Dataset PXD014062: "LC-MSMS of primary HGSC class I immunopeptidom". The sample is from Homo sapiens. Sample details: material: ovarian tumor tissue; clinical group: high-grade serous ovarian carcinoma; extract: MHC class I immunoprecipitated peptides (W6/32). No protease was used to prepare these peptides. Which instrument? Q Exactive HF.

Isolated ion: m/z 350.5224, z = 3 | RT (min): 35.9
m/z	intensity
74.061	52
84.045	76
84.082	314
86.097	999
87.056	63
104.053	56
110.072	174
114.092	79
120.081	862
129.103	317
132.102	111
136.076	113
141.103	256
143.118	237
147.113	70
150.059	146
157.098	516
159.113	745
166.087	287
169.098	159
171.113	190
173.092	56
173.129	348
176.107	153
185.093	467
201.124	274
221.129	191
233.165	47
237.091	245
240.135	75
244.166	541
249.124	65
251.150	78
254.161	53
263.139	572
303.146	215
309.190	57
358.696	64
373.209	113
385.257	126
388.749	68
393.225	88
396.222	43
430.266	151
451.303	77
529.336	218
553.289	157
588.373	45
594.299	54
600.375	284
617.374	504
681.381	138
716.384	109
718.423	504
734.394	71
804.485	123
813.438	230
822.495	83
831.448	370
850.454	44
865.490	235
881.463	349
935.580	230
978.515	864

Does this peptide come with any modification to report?
None to report.

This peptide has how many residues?
9 residues.

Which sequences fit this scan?
APAEKHLHF, secure, 99%

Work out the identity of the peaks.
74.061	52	?
84.045	76	immonium E-H2O
84.082	314	immonium K-NH3
86.097	999	immonium L/I
87.056	63	?
104.053	56	?
110.072	174	immonium H
114.092	79	?
120.081	862	immonium F
129.103	317	?
132.102	111	?
136.076	113	?
141.103	256	a2
143.118	237	?
147.113	70	?
150.059	146	?
157.098	516	?
159.113	745	?
166.087	287	y1
169.098	159	b2
171.113	190	?
173.092	56	?
173.129	348	?
176.107	153	?
185.093	467	?
201.124	274	?
221.129	191	?
233.165	47	?
237.091	245	?
240.135	75	b3
244.166	541	?
249.124	65	?
251.150	78	?
254.161	53	?
263.139	572	?
303.146	215	y2
309.190	57	?
358.696	64	?
373.209	113	?
385.257	126	?
388.749	68	?
393.225	88	?
396.222	43	?
430.266	151	?
451.303	77	?
529.336	218	?
553.289	157	y4
588.373	45	?
594.299	54	?
600.375	284	?
617.374	504	?
681.381	138	y5
716.384	109	?
718.423	504	?
734.394	71	?
804.485	123	?
813.438	230	?
822.495	83	?
831.448	370	?
850.454	44	?
865.490	235	?
881.463	349	y7
935.580	230	?
978.515	864	y8